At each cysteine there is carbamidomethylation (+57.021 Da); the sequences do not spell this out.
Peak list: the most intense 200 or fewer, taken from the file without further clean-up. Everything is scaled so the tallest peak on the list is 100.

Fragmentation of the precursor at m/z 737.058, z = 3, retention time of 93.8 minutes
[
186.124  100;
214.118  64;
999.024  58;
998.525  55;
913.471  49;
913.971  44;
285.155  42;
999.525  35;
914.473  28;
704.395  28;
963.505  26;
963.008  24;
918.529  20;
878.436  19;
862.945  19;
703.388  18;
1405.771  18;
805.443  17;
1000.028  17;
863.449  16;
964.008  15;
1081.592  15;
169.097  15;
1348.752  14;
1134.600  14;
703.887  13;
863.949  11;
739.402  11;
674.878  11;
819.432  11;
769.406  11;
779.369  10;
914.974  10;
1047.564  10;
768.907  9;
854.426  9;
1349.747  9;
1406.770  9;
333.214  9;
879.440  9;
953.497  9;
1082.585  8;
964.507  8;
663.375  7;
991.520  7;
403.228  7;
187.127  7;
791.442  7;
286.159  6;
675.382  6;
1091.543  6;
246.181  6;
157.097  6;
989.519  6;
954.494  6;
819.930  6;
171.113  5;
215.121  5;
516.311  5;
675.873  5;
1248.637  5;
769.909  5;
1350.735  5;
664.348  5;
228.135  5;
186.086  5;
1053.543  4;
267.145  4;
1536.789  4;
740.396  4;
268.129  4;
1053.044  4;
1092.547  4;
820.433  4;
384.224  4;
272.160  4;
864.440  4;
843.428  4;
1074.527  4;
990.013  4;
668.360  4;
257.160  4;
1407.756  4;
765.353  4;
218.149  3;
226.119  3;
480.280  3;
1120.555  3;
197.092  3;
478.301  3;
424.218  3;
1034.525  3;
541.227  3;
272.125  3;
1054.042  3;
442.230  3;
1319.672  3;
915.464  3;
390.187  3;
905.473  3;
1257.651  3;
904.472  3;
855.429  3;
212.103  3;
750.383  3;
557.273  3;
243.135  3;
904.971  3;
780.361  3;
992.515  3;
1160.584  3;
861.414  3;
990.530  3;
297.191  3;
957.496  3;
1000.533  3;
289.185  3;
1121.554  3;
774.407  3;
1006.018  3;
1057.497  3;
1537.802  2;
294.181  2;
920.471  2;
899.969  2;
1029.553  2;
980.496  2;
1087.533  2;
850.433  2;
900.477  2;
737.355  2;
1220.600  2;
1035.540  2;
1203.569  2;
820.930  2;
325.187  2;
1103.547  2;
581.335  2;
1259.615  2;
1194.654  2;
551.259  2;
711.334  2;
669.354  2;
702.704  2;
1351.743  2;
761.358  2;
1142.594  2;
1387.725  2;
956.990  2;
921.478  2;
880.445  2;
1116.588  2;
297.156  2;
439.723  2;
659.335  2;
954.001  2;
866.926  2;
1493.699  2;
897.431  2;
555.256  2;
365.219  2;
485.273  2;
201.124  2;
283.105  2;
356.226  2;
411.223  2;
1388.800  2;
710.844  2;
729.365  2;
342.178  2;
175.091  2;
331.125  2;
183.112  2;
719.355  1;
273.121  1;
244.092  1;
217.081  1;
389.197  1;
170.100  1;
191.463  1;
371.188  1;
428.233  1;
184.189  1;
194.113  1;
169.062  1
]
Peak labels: 246.181: y2 +VK, 333.214: y3 +S, 480.280: y4 +F, 581.335: y5 +T, 668.360: y6 +S, 739.402: y7 +A, 854.426: y8 +D, 953.497: y9 +V, 1081.592: y10 +K, 1348.752: y13 +PGI, 674.878: y13++, 1405.771: y14 +G, 703.388: y14++, 768.907: y15++ +M, 819.432: y16++ +T, 862.945: y17++ +S, 913.471: y18++ +T, 963.008: y19++ +V, 998.525: y20++ +A, 214.118: b2 +NV, 285.155: b3 +A, 384.224: b4 +V, 485.273: b5 +T, 861.414: b9, 904.472: y18-H2O++, 989.519: y20-H2O++, 197.092: b2-NH3, 267.145: b3-H2O, 268.129: b3-NH3, 186.124: a2, 257.160: a3, 183.112: internal VT-H2O, 201.124: internal VT, 212.103: internal GPG, 272.160: internal AVT, 325.187: internal GPGI, 187.127: a2 13C, 215.121: b2 13C, 286.159: b3 13C, 675.382: y13++ 13C, 703.887: y14++ 13C, 769.406: y15++ 13C, 769.909: y15++ 13C2, 819.930: y16++ 13C, 820.433: y16++ 13C2, 820.930: y16++ 13C3, 855.429: y8 13C, 863.449: y17++ 13C, 863.949: y17++ 13C2, 904.971: y18-H2O++ 13C, 905.473: y18-H2O++ 13C2, 913.971: y18++ 13C, 914.473: y18++ 13C2, 914.974: y18++ 13C3, 954.494: y9 13C, 963.505: y19++ 13C, 964.008: y19++ 13C2, 964.507: y19++ 13C3, 990.013: y20-H2O++ 13C, 999.024: y20++ 13C, 999.525: y20++ 13C2, 1000.028: y20++ 13C3, 1349.747: y13 13C, 1406.770: y14 13C
Candidates, best first:
1. NVAVTSTMGPGIKVDASTFSVK - 0.99
PTMs: none
Monoisotopic mass: 2208.1460 Da
Bond coverage: 17 of 21
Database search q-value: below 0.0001
From protein: Large ribosomal subunit protein uL1 (rplA, A0ABM5M3P5)
Protein positions: 211-232
Observed mass: 2208.152 Da
Residues the ladder does not order: N1-V2, P10-I12, V21-K22
Further peaks fit a co-eluting peptide: LGEHNIDVLEGNEQFINAAK/3 at m/z 737.70, with 171.113: b2, 218.149: y2, 289.185: y3, 403.228: y4, 516.311: y5, 551.259: b5, 779.369: b7, 791.442: y7, 878.436: b8, 991.520: b9, 1034.525: y9, 1091.543: y10

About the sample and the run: Sample species: Bacillus atrophaeus ATCC 9372. Sample conditions: strain: ATCC 9372; material: spores; extract: SDS-PAGE single band, trypsin digest. The proteins were cleaved with trypsin. The data come from Q Exactive HF.